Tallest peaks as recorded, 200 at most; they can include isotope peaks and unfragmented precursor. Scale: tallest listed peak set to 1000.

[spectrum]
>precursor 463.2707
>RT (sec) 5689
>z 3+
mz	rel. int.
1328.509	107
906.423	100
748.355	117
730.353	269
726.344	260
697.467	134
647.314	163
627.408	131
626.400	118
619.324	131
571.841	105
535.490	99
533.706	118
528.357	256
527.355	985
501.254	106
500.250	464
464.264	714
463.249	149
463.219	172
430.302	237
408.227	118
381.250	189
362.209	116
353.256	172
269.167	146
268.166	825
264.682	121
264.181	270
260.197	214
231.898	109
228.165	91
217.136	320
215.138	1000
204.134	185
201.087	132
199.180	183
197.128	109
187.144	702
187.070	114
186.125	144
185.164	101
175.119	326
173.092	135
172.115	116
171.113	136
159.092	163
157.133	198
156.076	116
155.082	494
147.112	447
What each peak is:
ion	m/z
y1 +K	147.112
y2 +L	260.197
y3^2 +L	187.144
y4 +G	430.302
y5 +P	527.355
y5^2	264.181
b5	500.250
b6 +F	647.314
b7 +T	748.355
b7-H2O	730.353
a6	619.324
internal-LPG	268.166
internal-FTL	362.209
internal-LPGL	381.250
y5^2 isotope	264.682
internal-LPG isotope	269.167
b5 isotope	501.254
y5 isotope	528.357
Candidate: K(cam)GAGEFTLPGLLK (confidence 0.65); or (cam)-KGAGEFTLPGLLK (confidence 0.10)
The doubt is over which residue is modified.
Measured neutral mass: 1386.790 Da

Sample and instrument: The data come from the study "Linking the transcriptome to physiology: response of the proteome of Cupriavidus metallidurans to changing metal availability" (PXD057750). Sample: Cupriavidus metallidurans CH34. Sample details: medium: Tris-buffered mineral salt medium with sodium gluconate. Protease for the digest: trypsin. Note that the data were acquired on Orbitrap Exploris 480 with HCD fragmentation.